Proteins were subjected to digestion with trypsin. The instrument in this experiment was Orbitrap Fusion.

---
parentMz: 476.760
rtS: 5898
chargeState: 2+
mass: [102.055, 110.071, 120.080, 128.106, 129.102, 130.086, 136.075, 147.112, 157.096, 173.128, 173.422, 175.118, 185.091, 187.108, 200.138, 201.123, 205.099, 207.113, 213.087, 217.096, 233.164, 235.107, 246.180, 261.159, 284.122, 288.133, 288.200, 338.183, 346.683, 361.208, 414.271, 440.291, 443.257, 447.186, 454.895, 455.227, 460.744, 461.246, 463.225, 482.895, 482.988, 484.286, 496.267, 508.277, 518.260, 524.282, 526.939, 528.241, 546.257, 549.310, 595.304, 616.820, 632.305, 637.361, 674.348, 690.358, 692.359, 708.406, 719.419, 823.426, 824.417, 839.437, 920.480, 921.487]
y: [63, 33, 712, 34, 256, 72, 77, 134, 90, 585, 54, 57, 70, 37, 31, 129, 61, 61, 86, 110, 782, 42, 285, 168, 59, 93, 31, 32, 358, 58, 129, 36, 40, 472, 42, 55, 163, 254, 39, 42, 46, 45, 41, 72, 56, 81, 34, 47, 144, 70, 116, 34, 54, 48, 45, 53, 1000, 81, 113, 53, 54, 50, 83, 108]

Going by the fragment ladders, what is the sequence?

The precursor at m/z 476.760, charge 2+, has a neutral mass of 951.505 Da.

y-ion series, C-terminus onward, starting at 19.018 (water plus a proton):
y1 147.112: +128.094 = K
y2 246.180: +99.068 = V
y3 361.208: +115.028 = D
y4 508.277: +147.069 = F
y5 595.304: +87.027 = S
y6 692.359: +97.055 = P
y7 839.437: +147.078 = F
From the last y ion to the whole peptide (MH+): 113.08 = L/I

It matches IFPSFDVK, which is 951.507 Da by calculation. Note that the steps do not separate L from I.

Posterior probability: 0.99
Peaks accounted for:
| m/z | ion |
|---|---|
| 147.112 | y1 +K |
| 246.180 | y2 +V |
| 361.208 | y3 +D |
| 508.277 | y4 +F |
| 595.304 | y5 +S |
| 692.359 | y6 +P |
| 346.683 | y6(2+) |
| 839.437 | y7 +F |
| 261.159 | b2 +IF |
| 129.102 | y1-H2O |
| 130.086 | y1-NH3 |
| 674.348 | y6-H2O |
| 233.164 | a2 |
| 157.096 | int. PS-CO |
| 185.091 | int. PS |
| 207.113 | int. SF-CO |
| 217.096 | int. SF-H2O |
| 235.107 | int. SF |
| 447.186 | int. PSFD |
| 546.257 | int. PSFDV |
| 120.080 | immonium F |